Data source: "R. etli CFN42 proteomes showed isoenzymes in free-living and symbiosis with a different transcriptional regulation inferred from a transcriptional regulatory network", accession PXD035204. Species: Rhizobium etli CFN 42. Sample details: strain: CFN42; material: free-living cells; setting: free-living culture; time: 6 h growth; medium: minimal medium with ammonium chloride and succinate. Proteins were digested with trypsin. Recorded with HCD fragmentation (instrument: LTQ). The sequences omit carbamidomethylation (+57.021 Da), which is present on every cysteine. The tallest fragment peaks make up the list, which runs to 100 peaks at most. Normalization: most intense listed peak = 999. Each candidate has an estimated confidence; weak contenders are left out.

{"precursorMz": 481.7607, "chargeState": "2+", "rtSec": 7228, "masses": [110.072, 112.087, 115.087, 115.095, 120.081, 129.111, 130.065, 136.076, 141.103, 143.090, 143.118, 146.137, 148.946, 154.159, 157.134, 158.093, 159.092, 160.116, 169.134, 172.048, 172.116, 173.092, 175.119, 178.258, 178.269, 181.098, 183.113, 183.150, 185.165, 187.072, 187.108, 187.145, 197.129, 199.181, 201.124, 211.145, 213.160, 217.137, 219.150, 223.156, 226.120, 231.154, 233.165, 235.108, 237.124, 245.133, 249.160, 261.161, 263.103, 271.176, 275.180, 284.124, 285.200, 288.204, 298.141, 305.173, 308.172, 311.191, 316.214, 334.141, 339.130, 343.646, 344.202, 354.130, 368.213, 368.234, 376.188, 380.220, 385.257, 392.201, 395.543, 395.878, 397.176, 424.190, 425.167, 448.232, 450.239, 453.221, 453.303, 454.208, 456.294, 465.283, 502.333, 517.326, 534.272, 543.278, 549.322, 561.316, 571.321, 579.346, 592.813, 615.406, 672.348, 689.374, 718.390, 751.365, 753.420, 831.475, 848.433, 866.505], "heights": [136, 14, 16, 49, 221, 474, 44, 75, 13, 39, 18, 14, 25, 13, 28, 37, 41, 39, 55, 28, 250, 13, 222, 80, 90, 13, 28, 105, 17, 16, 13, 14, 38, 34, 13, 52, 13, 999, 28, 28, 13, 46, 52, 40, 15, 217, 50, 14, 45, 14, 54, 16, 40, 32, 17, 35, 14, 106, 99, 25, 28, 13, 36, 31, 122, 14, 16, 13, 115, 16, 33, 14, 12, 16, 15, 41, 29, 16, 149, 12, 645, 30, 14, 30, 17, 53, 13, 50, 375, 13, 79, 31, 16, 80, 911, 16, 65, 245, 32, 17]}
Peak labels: 175.119: y1 +R | 288.204: y2 +L | 385.257: y3 +P | 456.294: y4 +A | 571.321: y5 +D | 718.390: y6 +F | 831.475: y7 +L | 245.133: b2 +ML | 392.201: b3 +F | 158.093: y1-NH3 | 271.176: y2-NH3 | 368.234: y3-NH3 | 217.137: a2 | 183.150: PL-CO internal | 187.072: DA internal | 211.145: PL internal | 233.165: LF-CO internal | 235.108: FD-CO internal | 261.161: LF internal | 263.103: FD internal | 284.124: DAP internal | 334.141: FDA internal | 376.188: LFD internal | 112.087: R-NH3 immonium | 120.081: F immonium
Call: MLFDAPLR
Estimated confidence: very high
Modified residues: none
Precursor mass error: +1.4 ppm
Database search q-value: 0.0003
From protein: GMP synthase-glutamine amidotransferase protein (guaA2, Q2K3D1)
Protein's organism: Rhizobium etli
Observed mass: 961.507 Da
Order not fixed by the main ion series: none